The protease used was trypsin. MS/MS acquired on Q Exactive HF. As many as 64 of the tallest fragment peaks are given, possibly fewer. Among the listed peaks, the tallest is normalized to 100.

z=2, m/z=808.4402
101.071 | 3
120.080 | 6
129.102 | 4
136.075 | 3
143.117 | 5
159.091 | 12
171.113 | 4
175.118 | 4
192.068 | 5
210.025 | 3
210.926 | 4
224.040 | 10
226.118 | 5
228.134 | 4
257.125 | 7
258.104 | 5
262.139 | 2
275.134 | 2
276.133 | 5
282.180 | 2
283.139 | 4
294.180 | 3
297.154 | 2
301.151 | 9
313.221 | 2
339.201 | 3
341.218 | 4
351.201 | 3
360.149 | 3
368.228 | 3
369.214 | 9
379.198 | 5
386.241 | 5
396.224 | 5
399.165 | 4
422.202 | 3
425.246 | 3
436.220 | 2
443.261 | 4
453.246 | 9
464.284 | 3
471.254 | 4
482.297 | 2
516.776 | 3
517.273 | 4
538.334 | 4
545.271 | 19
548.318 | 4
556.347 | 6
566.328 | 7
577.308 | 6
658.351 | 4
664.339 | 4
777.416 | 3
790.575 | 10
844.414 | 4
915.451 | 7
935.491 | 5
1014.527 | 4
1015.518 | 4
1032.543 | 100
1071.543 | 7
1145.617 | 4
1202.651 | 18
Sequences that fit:
- GSVGIGIPGTLSPFTGR 0.99
PTMs: none | Precursor mass error: -4.4 ppm | Backbone bonds with an ion: 9 of 16 | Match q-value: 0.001 | Precursor neutral mass: 1614.866 Da
Peak identities: [(175.118, "y1+"), (577.308, "y5+"), (664.339, "y6+"), (777.416, "y7+"), (935.491, "y9+"), (1032.543, "y10+"), (516.776, "y10++"), (1145.617, "y11+"), (1202.651, "y12+"), (301.151, "b4+"), (471.254, "b6+"), (1014.527, "y10-H2O+"), (1015.518, "y10-NH3+"), (226.118, "b3-H2O+"), (283.139, "b4-H2O+"), (396.224, "b5-H2O+"), (453.246, "b6-H2O+"), (566.328, "b7-H2O+"), (443.261, "a6+"), (143.117, "int GI-CO"), (171.113, "int GI"), (228.134, "int GIG"), (341.218, "int GIGI"), (369.214, "int IPGT"), (120.080, "imm F"), (517.273, "y10++ iso1")]
Likely interfering peptide: TSNGWGVAGELPWDK (2+), giving y2+ 262.139, b4+ 360.149, y4+ 545.271, y5+ 658.351, y7+ 844.414, y8+ 915.451, y10+ 1071.543